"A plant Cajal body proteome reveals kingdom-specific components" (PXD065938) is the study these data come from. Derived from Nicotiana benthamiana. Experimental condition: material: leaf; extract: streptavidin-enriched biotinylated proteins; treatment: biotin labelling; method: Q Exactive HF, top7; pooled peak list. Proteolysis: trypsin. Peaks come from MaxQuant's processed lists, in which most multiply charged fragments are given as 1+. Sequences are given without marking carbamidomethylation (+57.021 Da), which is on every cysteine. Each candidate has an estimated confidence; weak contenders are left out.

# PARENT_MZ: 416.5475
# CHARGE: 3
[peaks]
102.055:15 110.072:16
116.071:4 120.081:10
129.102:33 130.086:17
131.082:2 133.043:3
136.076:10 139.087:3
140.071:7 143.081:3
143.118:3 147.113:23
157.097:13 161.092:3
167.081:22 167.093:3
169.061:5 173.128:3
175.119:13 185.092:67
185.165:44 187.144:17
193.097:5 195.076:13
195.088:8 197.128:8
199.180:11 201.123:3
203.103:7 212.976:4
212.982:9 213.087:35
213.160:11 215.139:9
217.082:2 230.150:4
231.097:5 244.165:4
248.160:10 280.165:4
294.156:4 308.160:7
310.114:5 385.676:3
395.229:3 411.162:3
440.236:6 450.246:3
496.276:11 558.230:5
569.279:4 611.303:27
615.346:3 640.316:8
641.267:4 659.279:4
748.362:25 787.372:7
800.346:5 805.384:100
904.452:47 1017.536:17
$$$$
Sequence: (ac)-STLVGHDTFTK
Reliability: good
Next best: n/a
Mods: acetylation on the N-terminus | Formula: C55H86N14O19 | Calculated mass: 1246.6194 Da | Mass error: +1.0 ppm | Bond coverage: 9 of 10 | Source protein: Streptavidin (P22629) | Precursor neutral mass: 1246.621 Da | Residues the ladder does not order: S1-T2
Assigned peaks: 805.384 [y7]; 904.452 [y8]; 185.165 [int LV-CO]; 213.087 [b2-H2O]; 129.102 [y1-H2O]; 611.303 [y5]; 748.362 [y6]; 147.113 [y1]; 1017.536 [y9]; 130.086 [y1-NH3]; 187.144 [int TL-CO]; 110.072 [immonium H]; 102.055 [a1]; 157.097 [int VG]; 496.276 [y4]; 213.160 [int LV]; 120.081 [immonium F]; 248.160 [y2]; 215.139 [int TL]; 197.128 [int TL-H2O]; 195.088 [int GH]; 203.103 [a2]; 787.372 [y7-H2O]; 310.114 [int GHD]; 231.097 [b2]; 230.150 [y2-H2O]; 116.071 [y2-NH3²⁺]; 294.156 [int VGH]; 167.093 [int GH-CO]; 411.162 [int GHDT]; 395.229 [y3]; 217.082 [int DT]